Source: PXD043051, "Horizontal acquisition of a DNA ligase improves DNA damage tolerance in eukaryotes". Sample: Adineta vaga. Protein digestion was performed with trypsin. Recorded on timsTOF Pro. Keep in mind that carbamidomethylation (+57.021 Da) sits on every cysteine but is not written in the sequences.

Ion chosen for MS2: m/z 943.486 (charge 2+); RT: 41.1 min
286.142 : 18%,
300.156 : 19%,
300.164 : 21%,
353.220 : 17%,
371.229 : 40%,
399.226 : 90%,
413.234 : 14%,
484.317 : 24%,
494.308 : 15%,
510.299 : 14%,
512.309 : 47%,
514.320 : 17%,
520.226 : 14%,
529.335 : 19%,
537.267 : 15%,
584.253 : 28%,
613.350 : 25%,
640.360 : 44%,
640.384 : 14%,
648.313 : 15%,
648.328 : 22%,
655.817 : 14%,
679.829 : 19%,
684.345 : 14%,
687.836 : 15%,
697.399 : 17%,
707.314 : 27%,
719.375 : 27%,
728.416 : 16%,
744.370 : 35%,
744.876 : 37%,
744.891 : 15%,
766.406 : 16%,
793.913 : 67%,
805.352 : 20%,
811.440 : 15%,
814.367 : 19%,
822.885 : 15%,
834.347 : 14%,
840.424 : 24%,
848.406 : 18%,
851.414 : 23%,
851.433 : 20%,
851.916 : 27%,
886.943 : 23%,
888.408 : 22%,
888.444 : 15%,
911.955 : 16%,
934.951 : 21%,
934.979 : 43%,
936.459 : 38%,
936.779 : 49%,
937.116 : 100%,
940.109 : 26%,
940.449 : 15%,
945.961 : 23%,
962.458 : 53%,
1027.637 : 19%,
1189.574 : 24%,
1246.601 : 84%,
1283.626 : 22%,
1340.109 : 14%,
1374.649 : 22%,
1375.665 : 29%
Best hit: unknown